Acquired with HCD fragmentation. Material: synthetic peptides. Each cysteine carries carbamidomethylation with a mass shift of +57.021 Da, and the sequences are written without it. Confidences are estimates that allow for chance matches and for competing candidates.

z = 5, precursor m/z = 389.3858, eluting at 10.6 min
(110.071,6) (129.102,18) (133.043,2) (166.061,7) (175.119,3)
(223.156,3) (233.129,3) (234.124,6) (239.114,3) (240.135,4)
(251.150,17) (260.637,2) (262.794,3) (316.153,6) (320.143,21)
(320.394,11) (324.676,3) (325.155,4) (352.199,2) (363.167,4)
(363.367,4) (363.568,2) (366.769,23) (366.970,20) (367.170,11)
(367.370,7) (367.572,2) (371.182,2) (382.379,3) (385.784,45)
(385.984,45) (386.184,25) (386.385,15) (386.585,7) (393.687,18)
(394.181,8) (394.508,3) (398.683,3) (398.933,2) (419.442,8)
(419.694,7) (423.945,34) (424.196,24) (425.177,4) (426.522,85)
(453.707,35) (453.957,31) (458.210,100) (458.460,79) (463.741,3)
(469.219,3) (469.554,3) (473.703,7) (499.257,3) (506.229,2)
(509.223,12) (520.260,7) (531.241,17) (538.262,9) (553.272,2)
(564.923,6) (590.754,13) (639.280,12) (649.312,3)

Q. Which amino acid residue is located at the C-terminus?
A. Arginine, written R.

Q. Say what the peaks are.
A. y10(3+) at 426.52 | precursor-NH3(5+) at 385.98 | precursor-H2O(5+) at 385.78 | precursor-NH3(5+) M+1 at 386.18 | y15(5+) at 366.77 | y15(5+) M+1 at 366.97 | y6(2+) at 393.69 | b2 at 251.15 | y13(3+) at 531.24 | precursor-NH3(5+) M+2 at 386.39 | y9(2+) at 590.75 | y10(2+) at 639.28 | y8(2+) at 509.22 | y15(5+) M+2 at 367.17 | b5 at 538.26 | y7(2+) at 473.70 | y15(5+) M+3 at 367.37 | precursor-NH3(5+) M+3 at 386.59 | immonium H at 110.07 | y14(3+) at 564.92 | y5-H2O(2+) at 316.15 | y5(2+) at 325.16 | HTGE internal at 425.18 | b8(2+) at 463.74 | a2 at 223.16 | b6-H2O(2+) at 324.68 | y11(3+) M+1 at 469.55 | y11(3+) at 469.22 | b9(2+) at 499.26 | y6(3+) at 262.79 | y5 at 649.31 | y1 at 175.12 | immonium C(cam) at 133.04 | b3 at 352.20 | y4(2+) at 260.64

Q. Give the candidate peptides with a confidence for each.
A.
1. IHTGEKPYACHECGKR	99%